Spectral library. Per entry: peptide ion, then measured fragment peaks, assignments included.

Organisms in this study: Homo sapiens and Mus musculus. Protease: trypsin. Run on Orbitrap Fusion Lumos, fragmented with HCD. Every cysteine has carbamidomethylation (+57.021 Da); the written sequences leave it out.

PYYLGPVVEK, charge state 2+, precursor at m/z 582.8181
147.113   604 <y1>; 169.134   181 <int(PV-CO)>; 178.282   121; 197.129   175 <int(PV)>; 226.155   141
233.129   8013 <a2>; 235.144   121; 240.135   179; 249.160   189; 254.150   389 <int(GPV)>
258.145   634 <y2-H2O>; 261.124   5200 <b2>; 276.156   807 <y2>; 296.197   185 <int(PVV)>; 299.140   417 <int(YY-CO)>
325.224   336; 327.134   280 <int(YY)>; 339.239   136; 353.219   375 <int(GPVV)>; 367.235   236 <int(LGPV)>
375.224   1046 <y3>; 424.187   3372 <b3>; 425.240   159 <int(PVVE)>; 438.308   257; 454.267   129
466.303   350; 476.941   344; 477.275   319; 477.610   150; 482.262   344
482.311   133; 502.303   184; 509.277   443 <a4>; 516.283   105; 530.298   269
537.272   549 <b4>; 545.791   171; 566.298   252 <a5>; 571.346   1493 <y5>; 573.778   238
594.293   428 <b5>; 595.346   161; 601.308   166; 601.371   283; 610.312   346
628.367   5732 <y6>; 683.847   358; 693.361   154; 719.366   580; 741.451   4263 <y7>
758.408   231; 762.414   227 <a7>; 790.414   629 <b7>; 792.429   167; 861.483   131 <a8>
862.465   167; 886.502   122 <y8-H2O>; 889.482   255 <b8>; 904.514   10000 <y8>; 1018.525   120 <b9>
1067.577   4412 <y9>; 1077.561   112
Confidence: high

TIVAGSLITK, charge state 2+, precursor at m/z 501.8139
142.123   158; 143.118   453 <int(VA-CO)>; 147.113   842 <y1>; 155.082   919; 169.133   113
171.113   214 <int(VA)>; 173.092   151; 173.128   217; 178.053   450; 178.275   710
178.285   143; 183.149   1094; 185.165   255 <int(IV-CO)>; 187.108   326; 187.144   10000 <a2>
210.025   199; 211.144   364; 213.160   130 <int(IV)>; 215.139   3513 <b2>; 226.155   251
234.145   201; 240.134   247 <int(GSL-H2O)>; 244.166   1724; 248.161   428 <y2>; 252.135   124
258.145   405 <int(GSL)>; 259.202   228; 276.155   163; 292.176   131; 311.172   157
314.208   701 <b3>; 315.167   163 <int(VAGS)>; 329.182   373 <int(AGSL)>; 345.196   322; 350.146   221
351.881   120; 355.197   275; 361.245   587 <y3>; 371.175   523; 373.209   117
380.157   122; 394.746   143 <y8²⁺>; 400.255   117; 410.240   239; 414.272   256 <a5>
424.257   154 <b5-H2O>; 426.016   164; 428.250   512; 430.068   389; 442.267   351 <b5>
444.585   120; 449.215   249; 454.765   237; 455.264   300; 463.214   119
472.277   256; 474.329   119 <y4>; 480.292   233; 493.280   260; 511.286   132 <b6-H2O>
512.779   121; 513.277   169; 513.341   187; 523.324   162; 536.249   118
538.763   161; 541.335   341; 551.797   119; 552.300   213; 553.292   576
553.627   356; 560.282   128; 560.804   781; 561.305   828; 561.360   264 <y5>
585.360   131; 617.848   284; 618.382   2219 <y6>; 624.370   199 <b7-H2O>; 626.363   226
627.365   365; 659.348   137; 665.870   156; 666.373   378; 671.410   124 <y7-H2O>
672.393   811 <y7-NH3>; 688.383   136; 689.419   4109 <y7>; 698.439   134; 700.324   223
714.357   215; 725.428   145; 726.434   436; 748.398   114; 770.474   221 <y8-H2O>
771.462   210 <y8-NH3>; 788.487   9448 <y8>; 855.475   328; 877.442   305; 909.517   167
Confidence: high

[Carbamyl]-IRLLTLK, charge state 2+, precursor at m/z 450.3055
147.113   7464 <y1>; 147.341   398; 149.002   450; 151.873   344; 157.097   496 <b1>
164.689   390; 173.128   741; 178.053   980; 178.278   7982; 187.144   482
214.086   663; 224.326   455; 242.187   519 <y2-H2O>; 243.549   446; 260.197   2857 <y2>
293.138   684; 311.190   459; 311.707   704 <b5-H2O²⁺>; 313.199   961 <b2>; 320.711   640 <b5²⁺>
322.037   502; 322.188   544; 361.245   1183 <y3>; 387.945   527; 419.799   961
426.284   975 <b3>; 428.804   3058; 432.172   710; 441.301   1174 <parent-H2O²⁺>; 511.376   801 <a4>
539.368   3521 <b4>; 596.388   1677; 597.408   530; 612.419   1425 <a5>; 622.404   4231 <b5-H2O>
623.399   617; 640.415   10000 <b5>; 677.380   537; 681.477   1012; 708.406   4338
709.474   1689; 710.498   1040; 725.505   6424 <y6-H2O>; 735.491   690 <b6-H2O>; 753.499   8730 <b6>
770.526   830; 771.510   955
Confidence: fairly high